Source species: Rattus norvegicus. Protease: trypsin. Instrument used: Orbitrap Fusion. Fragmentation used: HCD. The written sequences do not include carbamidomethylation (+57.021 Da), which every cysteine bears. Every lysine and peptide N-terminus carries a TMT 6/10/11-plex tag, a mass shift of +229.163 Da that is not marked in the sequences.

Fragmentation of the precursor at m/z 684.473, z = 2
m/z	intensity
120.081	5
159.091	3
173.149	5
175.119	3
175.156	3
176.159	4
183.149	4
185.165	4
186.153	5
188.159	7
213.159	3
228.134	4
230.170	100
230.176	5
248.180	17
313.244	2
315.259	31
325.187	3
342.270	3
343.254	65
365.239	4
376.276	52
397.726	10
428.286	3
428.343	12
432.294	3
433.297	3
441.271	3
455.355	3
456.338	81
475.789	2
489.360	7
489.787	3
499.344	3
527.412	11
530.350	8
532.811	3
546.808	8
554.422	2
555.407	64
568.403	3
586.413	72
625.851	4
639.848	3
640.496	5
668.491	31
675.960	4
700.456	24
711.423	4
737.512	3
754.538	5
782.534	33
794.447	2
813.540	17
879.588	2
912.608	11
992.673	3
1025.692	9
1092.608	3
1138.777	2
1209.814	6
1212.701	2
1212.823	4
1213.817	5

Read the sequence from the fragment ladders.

With m/z 684.473 and charge 2+, the precursor has a neutral mass of 1366.931 Da.

Series: y; read from: C-terminus; start: water plus a proton (19.018):
y1 376.276: +357.258 = K(+229.16)
y2 489.360: +113.084 = L/I
y3 586.413: +97.053 = P
y4 700.456: +114.043 = N
y5 813.540: +113.084 = L/I
y6 912.608: +99.068 = V
y7 1025.692: +113.084 = L/I
Spacing between the final y ion and MH+: 342.25 = L/I with the terminal +229.16

b series read N-terminus first; origin at a proton (1.007):
b1 343.254: +342.247 = L/I with the terminal +229.16
b2 456.338: +113.084 = L/I
b3 555.407: +99.069 = V
b4 668.491: +113.084 = L/I
b5 782.534: +114.043 = N
b6 879.588: +97.054 = P
b7 992.673: +113.085 = L/I
From the last b ion to the whole peptide (MH+ - H2O): 357.26 = K(+229.16)

The peptide assignment is LLVLNPIK, for which the calculated mass is 1366.932 Da. The mass differences alone cannot distinguish L from I.

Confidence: near certain, 99%
Peak identities:
376.28	y1
489.36	y2
586.41	y3
700.46	y4
813.54	y5
912.61	y6
1025.69	y7
343.25	b1
456.34	b2
555.41	b3
668.49	b4
782.53	b5
879.59	b6
992.67	b7
568.40	y3-H2O
315.26	a1
428.34	a2
527.41	a3
640.50	a4
754.54	a5
675.96	prec-NH3++
185.17	int(LV-CO)
213.16	int(LV)
228.13	int(LN)
325.19	int(LNP)
230.17	tag ion